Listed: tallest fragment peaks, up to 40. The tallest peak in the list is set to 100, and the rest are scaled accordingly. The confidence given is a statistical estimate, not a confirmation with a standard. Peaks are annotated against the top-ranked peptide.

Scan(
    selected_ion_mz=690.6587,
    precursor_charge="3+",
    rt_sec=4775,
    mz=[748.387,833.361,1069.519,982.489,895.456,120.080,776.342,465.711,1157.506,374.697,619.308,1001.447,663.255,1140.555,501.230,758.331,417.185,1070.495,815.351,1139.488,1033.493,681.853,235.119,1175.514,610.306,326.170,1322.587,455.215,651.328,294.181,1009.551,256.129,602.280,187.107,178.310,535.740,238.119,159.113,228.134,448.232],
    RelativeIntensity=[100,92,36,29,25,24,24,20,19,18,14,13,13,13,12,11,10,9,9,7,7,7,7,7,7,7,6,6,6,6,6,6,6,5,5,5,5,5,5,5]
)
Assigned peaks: 294.181 is y2 +FK, 651.328 is y5 +LDE, 326.170 is y5^2, 748.387 is y6 +P, 374.697 is y6^2, 895.456 is y7 +F, 448.232 is y7^2, 982.489 is y8 +S, 1069.519 is y9 +S, 1140.555 is y10 +A, 619.308 is y11^2 +P, 235.119 is b2 +HP, 663.255 is b5 +C(+125.05)EA, 776.342 is b6 +L, 833.361 is b7 +G, 417.185 is b7^2, 465.711 is b8^2 +P, 1001.447 is b9 +A, 501.230 is b9^2, 1175.514 is b11 +SS, 1322.587 is b12 +F, 610.306 is y11-H2O^2, 758.331 is b6-H2O, 815.351 is b7-H2O, 535.740 is b10-H2O^2, 1157.506 is b11-H2O, 238.119 is int PAS-H2O, 256.129 is int PAS, 455.215 is int PLDE, 602.280 is int PLDEF, 120.080 is F immonium
Peptide call: HPC(+125.05)EALGPASSFPLDEFK
Assignment confidence: 99%
Elemental formula: C94H136N22O29S; Precursor error: -1.0 ppm; Share of listed intensity explained: 91%; Cleavages seen: 11 of 17; Protein match: BY PROTMAP: gi|472582181|gb|EMS19877.1| elongation factor 1-gamma [Rhodosporidium toruloides NP11] gi|647399716|emb|CDR44662.1| RHTO0S09e07470g1_1 [Rhodosporidium toruloides] (FGENESH: predicted gene_11.39, A0A0K3CLU9); Species: Rhodotorula toruloides; Precursor neutral mass: 2068.954 Da; Order taken from the database: H1-P2, C3-A5, L14-E16, F17-K18

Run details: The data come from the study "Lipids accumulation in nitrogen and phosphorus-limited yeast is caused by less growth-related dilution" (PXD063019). Species listed for the study: Yarrowia lipolytica and Rhodotorula toruloides. Experimental condition: strain: IFO0880; material: cells; method: label-free data-dependent acquisition, Orbitrap Fusion Lumos. Protease used: trypsin. Fragmentation was carried out by HCD.